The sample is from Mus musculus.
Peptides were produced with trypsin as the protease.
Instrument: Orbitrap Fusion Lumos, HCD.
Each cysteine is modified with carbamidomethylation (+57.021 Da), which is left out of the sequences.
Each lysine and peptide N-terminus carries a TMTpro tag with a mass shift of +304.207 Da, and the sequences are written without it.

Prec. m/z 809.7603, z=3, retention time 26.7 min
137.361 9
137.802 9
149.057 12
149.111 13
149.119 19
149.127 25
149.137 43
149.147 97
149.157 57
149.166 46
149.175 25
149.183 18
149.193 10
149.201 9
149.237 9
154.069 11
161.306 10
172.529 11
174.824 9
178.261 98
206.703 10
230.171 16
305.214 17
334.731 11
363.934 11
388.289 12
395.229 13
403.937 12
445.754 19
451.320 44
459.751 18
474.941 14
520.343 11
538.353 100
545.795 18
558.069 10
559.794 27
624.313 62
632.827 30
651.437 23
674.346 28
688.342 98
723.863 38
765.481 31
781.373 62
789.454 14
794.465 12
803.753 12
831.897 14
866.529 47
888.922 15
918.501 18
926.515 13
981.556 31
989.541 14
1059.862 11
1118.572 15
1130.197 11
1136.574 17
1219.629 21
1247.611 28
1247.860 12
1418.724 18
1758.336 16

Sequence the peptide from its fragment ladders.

The precursor, m/z 809.7603 with charge state 3+, has neutral mass 2426.259 Da.

y ladder (C-terminus first), start = water + proton (19.018):
y1 451.320: +432.302 = K(+304.21)
y2 538.353: +87.033 = S
y3 651.437: +113.084 = L/I
y4 765.481: +114.044 = N
y5 866.529: +101.048 = T
y6 981.556: +115.027 = maybe D
End of the y ladder to MH+: 1445.71 = residues left unassigned

b series, N-terminal end first, starting from the mass of a proton (1.007):
b 789.454: +788.447 = residues left unassigned
b 918.501: +129.047 = E
b 989.541: +71.040 = A
b 1118.572: +129.031 = E
b 1247.611: +129.039 = E

From b 1247.611, y 981.556 and the neutral mass: 199.11 = maybe A + Q; order not shown

Sequence with mass gaps: {788.447}EAEE{199.11}{115.027}TNLSK. L = Leu or Ile.

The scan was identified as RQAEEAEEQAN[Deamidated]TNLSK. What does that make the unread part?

- [TMTpro]-RQAE: calculated 788.447, observed 788.447
- QA: calculated 199.096, observed 199.11
- N[Deamidated]: calculated 115.027, observed 115.027
Total: 2426.253 Da calculated, 2426.259 Da from the precursor.

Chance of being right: 99%
Explained peaks:
451.320  y_1
538.353  y_2
651.437  y_3
765.481  y_4
866.529  y_5
981.556  y_6
789.454  b_4
395.229  b_4²⁺
918.501  b_5
459.751  b_5²⁺
989.541  b_6
1118.572  b_7
559.794  b_7²⁺
1247.611  b_8
624.313  b_8²⁺
688.342  b_9²⁺
723.863  b_10²⁺
781.373  b_11²⁺
831.897  b_12²⁺
888.922  b_13²⁺
520.343  y_2-H2O
1219.629  a_8
803.753  precursor-H2O³⁺
305.214  tag ion